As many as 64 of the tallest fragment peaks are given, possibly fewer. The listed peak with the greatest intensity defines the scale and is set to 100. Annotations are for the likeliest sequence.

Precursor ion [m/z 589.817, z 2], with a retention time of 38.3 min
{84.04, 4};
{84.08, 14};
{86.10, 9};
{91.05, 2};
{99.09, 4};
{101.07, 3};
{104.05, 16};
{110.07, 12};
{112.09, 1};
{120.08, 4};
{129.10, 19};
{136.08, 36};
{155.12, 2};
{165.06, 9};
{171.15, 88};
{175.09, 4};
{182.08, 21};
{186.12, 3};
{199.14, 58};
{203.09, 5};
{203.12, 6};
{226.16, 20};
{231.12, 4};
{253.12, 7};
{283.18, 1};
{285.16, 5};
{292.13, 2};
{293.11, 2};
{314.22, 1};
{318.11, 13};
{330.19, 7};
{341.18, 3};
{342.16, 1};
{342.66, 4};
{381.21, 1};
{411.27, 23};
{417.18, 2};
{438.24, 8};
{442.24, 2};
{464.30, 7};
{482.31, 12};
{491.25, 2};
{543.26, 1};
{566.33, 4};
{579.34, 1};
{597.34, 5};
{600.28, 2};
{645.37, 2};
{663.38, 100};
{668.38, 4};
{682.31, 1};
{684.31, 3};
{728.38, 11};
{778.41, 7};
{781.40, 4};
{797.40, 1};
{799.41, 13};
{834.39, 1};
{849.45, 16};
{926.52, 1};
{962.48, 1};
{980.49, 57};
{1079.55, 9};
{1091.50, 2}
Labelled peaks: 182.08 is y(1); 253.12 is y(2); 381.21 is y(3); 438.24 is y(4); 566.33 is y(5); 663.38 is y(6); 778.41 is y(7); 849.45 is y(8); 980.49 is y(9); 1079.55 is y(10); 199.14 is b(2); 330.19 is b(3); 926.52 is b(9); 962.48 is y(9)-H2O; 781.40 is b(8)-NH3; 171.15 is a(2); 175.09 is MA-CO internal; 186.12 is KG internal; 203.09 is MA internal; 203.12 is VM-CO internal; 226.16 is PK internal; 231.12 is VM internal; 283.18 is PKG internal; 314.22 is KGK internal; 318.11 is MAD internal; 341.18 is DPK internal; 411.27 is PKGK internal; 482.31 is PKGKA internal; 84.08 is K-NH3 immonium; 104.05 is M immonium; 136.08 is Y immonium
Assignment: VVMADPKGKAY - 0.99
Formula: C53H87N13O15S
Calculated monoisotopic mass: 1177.6165 Da
Observed mass: 1177.619 Da

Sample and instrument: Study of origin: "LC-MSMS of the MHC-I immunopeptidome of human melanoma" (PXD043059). The specimen is from Homo sapiens. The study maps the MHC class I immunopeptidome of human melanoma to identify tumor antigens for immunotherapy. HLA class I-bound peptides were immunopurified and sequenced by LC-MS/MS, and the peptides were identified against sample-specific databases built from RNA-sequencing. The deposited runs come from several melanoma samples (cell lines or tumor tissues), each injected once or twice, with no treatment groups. Recorded for this sample: extract: MHC class I immunoprecipitated peptides. The workflow contained no protease digestion step. The spectra were recorded on orbitrap.